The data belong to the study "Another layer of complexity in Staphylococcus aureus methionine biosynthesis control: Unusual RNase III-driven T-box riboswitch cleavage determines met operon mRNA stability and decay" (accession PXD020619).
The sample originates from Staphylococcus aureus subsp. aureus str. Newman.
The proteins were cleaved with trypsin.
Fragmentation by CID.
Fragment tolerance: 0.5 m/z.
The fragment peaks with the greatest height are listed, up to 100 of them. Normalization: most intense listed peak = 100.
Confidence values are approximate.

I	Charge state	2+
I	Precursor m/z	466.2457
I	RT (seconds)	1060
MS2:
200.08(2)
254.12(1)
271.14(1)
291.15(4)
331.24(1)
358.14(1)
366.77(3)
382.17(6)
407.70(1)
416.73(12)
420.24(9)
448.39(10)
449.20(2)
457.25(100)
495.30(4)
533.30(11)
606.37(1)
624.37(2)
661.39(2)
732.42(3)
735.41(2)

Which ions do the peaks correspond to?
b(2) 200.08 | b(3)-NH3 254.12 | b(3) 271.14 | y(3) 291.15 | y(7)(2+) 366.77 | b(4)-NH3 382.17 | y(4) 420.24 | precursor-H2O(2+) 457.25 | b(5)-NH3 495.30 | y(5) 533.30 | y(7) 732.42

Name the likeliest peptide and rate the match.
QAAQIEGSK
Match confidence: confident, 99%
Also possible: -

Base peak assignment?
The m/z 457.25 peak is precursor-H2O(2+), meaning the whole peptide after loss of water.

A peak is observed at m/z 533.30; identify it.
m/z 533.30 is due to y(5), that is, the last 5 residues (IEGSK), charge 1+.

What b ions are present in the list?
b2 and b3.